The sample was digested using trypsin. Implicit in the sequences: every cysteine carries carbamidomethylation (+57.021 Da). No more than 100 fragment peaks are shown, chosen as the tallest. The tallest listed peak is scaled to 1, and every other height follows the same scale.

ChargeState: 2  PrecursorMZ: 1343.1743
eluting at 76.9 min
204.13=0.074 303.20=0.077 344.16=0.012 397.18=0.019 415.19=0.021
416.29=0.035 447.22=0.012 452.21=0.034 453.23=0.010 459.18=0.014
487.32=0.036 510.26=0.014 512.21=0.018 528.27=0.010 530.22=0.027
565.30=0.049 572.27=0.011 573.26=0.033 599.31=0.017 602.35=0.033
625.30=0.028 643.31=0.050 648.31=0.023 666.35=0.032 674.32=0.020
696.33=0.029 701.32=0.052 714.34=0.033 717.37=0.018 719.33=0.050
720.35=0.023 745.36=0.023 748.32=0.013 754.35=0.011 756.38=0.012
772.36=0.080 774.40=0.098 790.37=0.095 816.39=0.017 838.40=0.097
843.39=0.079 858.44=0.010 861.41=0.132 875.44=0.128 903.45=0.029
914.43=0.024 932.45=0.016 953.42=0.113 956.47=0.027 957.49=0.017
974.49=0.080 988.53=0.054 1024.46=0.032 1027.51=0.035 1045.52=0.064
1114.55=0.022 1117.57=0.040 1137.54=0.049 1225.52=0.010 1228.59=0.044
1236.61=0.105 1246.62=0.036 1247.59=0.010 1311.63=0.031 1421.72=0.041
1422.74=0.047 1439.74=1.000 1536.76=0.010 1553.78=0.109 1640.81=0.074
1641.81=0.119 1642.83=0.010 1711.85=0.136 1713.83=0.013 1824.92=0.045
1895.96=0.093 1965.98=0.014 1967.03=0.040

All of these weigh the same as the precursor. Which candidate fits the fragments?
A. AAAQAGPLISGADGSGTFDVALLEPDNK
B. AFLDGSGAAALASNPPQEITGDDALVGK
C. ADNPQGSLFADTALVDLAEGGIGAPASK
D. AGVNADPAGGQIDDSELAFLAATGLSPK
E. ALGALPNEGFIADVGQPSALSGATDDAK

B; AFLDGSGAAALASNPPQEITGDDALVGK. The b and y ions that match come to 2 for A, 25 for B, 1 for C, 3 for D and 2 for E.

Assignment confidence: very strong, 99%
Fragment ions:
* 204.13 = y2
* 303.20 = y3
* 416.29 = y4
* 447.22 = b4
* 452.21 = PPQE internal
* 487.32 = y5
* 565.30 = PPQEI internal
* 573.26 = b6-H2O
* 602.35 = y6
* 648.31 = b7
* 666.35 = PPQEIT internal
* 701.32 = b8-H2O
* 717.37 = y7
* 719.33 = b8
* 756.38 = y8-H2O
* 772.36 = b9-H2O
* 774.40 = y8
* 790.37 = b9
* 843.39 = b10-H2O
* 858.44 = y9-NH3
* 861.41 = b10
* 875.44 = y9
* 956.47 = b11-H2O
* 974.49 = b11
* 988.53 = y10
* 1027.51 = b12-H2O
* 1045.52 = b12
* 1114.55 = b13-H2O
* 1117.57 = y11
* 1228.59 = b14-H2O
* 1246.62 = b14
* 1421.72 = y14-H2O
* 1439.74 = y14
* 1536.76 = y15-NH3
* 1553.78 = y15
* 1640.81 = y16
* 1641.81 = y16 iso1
* 1711.85 = y17
* 1824.92 = y18
* 1895.96 = y19
* 1967.03 = y20